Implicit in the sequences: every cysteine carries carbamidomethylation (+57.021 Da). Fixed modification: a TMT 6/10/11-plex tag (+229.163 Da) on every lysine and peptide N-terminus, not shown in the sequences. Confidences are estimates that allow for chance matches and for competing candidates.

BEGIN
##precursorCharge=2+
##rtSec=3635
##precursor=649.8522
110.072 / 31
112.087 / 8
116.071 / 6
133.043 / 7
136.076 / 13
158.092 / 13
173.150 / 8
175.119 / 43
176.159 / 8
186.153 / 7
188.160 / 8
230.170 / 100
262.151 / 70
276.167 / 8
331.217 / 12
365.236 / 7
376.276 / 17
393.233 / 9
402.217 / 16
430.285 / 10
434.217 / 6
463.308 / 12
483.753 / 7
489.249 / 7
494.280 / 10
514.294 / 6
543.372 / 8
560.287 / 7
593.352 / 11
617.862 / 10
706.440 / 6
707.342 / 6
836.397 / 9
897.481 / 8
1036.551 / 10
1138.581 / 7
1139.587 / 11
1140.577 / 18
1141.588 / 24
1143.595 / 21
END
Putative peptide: GDSAFESK
Conf.: 0.90
Other possibilities: none in contention
PTMs: only the fixed ones
Formula: C51[13C]8H93N11[15N]2O19
Theoretical neutral mass: 1297.6920 Da
Mass error: -1.6 ppm
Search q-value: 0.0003
Species: Canis lupus
Order not shown by the fragments: G1-D2, F5-E6
Assignments: tag ion = 230.17, y1+ = 376.28, b2+ = 402.22, y2+ = 463.31, b3+ = 489.25, b4+ = 560.29, b6+ = 836.40, y6+ = 897.48

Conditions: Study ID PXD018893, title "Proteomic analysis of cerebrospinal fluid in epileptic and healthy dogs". The sample is from Canis lupus familiaris. Cerebrospinal fluid proteomes of healthy dogs, dogs with idiopathic epilepsy with or without antiepileptic medication, and dogs with seizures due to structural brain abnormalities were compared. Individual samples were TMT-labelled and multiplexed with a pooled internal standard. Conditions of this sample: material: cerebrospinal fluid. The digestion used trypsin. Spectrometer: Q Exactive Plus.